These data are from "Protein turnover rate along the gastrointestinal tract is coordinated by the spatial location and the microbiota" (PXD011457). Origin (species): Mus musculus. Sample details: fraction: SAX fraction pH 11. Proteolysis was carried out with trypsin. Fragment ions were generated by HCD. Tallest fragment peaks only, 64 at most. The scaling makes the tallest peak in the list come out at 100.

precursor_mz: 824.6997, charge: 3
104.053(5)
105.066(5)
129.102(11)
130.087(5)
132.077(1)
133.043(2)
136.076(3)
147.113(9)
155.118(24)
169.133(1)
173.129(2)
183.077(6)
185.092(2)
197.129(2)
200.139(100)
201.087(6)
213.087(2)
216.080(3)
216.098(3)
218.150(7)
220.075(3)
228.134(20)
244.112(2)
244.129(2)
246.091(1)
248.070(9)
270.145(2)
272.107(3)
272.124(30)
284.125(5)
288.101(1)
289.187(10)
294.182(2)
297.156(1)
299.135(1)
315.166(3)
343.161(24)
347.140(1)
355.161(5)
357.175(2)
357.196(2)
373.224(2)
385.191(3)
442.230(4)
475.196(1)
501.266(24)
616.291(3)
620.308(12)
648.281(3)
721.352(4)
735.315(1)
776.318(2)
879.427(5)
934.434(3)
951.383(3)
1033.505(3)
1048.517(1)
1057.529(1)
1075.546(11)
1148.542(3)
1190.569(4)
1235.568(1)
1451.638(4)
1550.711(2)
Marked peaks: {"y1": 147.113, "y2": 218.150, "y3": 289.187, "y5": 501.266, "y6": 616.291, "y7": 776.318, "y10": 1148.542, "y11": 1235.568, "y13": 1451.638, "y14": 1550.711, "b2": 228.134, "b3": 315.166, "b4": 475.196, "y1-H2O": 129.102, "y1-NH3": 130.087, "b3-H2O": 297.156, "a2": 200.139, "SP internal": 185.092, "DP internal": 213.087, "NT internal": 216.098, "SC[+57.0215]-CO internal": 220.075, "MN internal": 246.091, "SC[+57.0215] internal": 248.070, "PDA internal": 284.125, "MNT internal": 347.140, "PDAA internal": 355.161, "PFK internal": 373.224, "PFKC[+57.0215]D internal": 648.281, "imm. M": 104.053, "imm. C(cam)": 133.043}
Peptide: [+57.0215]-GISC[+57.0215]MNTTVSESPFKC[+57.0215]DPDAAK 70%; or something else 30%